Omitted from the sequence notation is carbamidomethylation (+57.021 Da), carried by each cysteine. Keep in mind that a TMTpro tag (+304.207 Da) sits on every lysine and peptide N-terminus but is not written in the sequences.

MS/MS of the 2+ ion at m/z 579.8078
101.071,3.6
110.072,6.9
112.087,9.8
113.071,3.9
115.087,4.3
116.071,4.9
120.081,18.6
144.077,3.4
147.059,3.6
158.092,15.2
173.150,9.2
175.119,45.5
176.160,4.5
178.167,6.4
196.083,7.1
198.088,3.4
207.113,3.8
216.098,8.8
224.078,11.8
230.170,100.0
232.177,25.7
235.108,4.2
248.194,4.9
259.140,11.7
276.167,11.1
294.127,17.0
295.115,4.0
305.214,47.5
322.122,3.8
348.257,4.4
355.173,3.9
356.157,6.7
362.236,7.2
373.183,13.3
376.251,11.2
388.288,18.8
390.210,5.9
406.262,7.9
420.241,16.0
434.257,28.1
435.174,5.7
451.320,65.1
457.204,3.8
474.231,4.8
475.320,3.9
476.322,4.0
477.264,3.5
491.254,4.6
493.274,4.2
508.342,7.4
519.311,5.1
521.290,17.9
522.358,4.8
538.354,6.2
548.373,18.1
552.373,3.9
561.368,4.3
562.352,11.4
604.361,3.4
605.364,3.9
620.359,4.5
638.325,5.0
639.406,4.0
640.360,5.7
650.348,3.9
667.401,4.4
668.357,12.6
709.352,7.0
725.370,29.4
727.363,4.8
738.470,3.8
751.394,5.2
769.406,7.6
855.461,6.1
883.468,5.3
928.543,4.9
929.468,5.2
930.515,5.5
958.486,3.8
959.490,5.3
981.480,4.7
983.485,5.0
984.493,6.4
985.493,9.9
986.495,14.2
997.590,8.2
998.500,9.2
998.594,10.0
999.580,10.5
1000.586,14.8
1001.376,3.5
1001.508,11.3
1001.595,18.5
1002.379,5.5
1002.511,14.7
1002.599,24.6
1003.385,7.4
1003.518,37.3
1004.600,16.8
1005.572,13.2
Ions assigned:
175.119 y1 +R
276.167 y2 +T
390.210 y3 +N
491.254 y4 +T
638.325 y5 +F
434.257 b1 +E
521.290 b2 +S
668.357 b3 +F
769.406 b4 +T
984.493 b6 +NT
158.092 y1-NH3
259.140 y2-NH3
373.183 y3-NH3
474.231 y4-NH3
650.348 b3-H2O
751.394 b4-H2O
406.262 a1
640.360 a3
112.087 Imm-R-NH3
120.081 Imm-F
305.214 whole tag
Candidate sequences:
  ESFTNTR - 0.99
Molecular formula: C43[13C]7H80N12[15N]2O17
Calculated monoisotopic mass: 1157.6001 Da
Precursor mass error: +0.8 ppm
Cleavages seen: 6 of 6
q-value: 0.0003

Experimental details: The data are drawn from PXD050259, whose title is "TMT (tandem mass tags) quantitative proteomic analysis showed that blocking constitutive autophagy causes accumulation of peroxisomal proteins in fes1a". Sample organism: Arabidopsis thaliana. The study asks how autophagy contributes to acquired thermotolerance in Arabidopsis lacking the HSP70 co-chaperone FES1a. atg7 and atg7 fes1a seedlings were heat-acclimated, exposed to lethal heat stress and allowed to recover for 24 h, with unstressed seedlings as controls, in three biological replicates. Proteomes were compared by TMT quantitative proteomics. Recorded for this sample: material: seedlings; medium: MS solid medium. The enzyme used for digestion was trypsin. Recorded with HCD fragmentation (instrument: Q Exactive HF).